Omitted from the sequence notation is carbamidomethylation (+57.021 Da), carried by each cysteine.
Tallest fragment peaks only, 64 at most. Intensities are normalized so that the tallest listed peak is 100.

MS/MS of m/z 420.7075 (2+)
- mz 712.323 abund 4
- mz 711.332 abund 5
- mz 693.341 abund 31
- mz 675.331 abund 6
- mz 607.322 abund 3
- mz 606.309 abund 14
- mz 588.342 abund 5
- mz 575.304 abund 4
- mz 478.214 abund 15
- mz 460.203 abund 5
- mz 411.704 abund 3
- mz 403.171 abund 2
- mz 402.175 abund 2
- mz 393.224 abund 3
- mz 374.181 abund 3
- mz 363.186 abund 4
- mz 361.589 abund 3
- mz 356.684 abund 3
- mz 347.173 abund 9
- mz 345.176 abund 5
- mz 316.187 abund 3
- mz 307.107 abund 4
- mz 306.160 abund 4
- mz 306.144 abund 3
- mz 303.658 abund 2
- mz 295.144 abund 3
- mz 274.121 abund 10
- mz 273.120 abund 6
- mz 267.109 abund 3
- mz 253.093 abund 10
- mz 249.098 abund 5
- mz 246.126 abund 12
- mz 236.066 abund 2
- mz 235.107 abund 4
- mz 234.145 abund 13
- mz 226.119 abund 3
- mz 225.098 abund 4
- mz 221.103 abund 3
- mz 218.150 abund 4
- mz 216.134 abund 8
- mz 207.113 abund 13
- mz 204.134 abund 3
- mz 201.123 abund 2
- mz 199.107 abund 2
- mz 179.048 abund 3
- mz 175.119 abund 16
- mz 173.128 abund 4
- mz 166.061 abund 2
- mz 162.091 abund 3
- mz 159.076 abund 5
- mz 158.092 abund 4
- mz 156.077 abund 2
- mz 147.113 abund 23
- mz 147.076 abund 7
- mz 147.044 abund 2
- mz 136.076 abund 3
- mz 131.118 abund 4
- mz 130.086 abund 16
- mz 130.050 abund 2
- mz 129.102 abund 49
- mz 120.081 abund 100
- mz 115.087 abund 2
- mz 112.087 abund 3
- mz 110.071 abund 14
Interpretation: unknown
Precursor neutral mass: 839.400 Da

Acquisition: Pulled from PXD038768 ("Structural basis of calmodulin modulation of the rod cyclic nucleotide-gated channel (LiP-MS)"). Species of origin: Bos taurus. Recorded for this sample: material: rod outer segment membranes. The peptides come from proteins digested with trypsin. Precursors were fragmented using HCD; instrument: Orbitrap Exploris 480.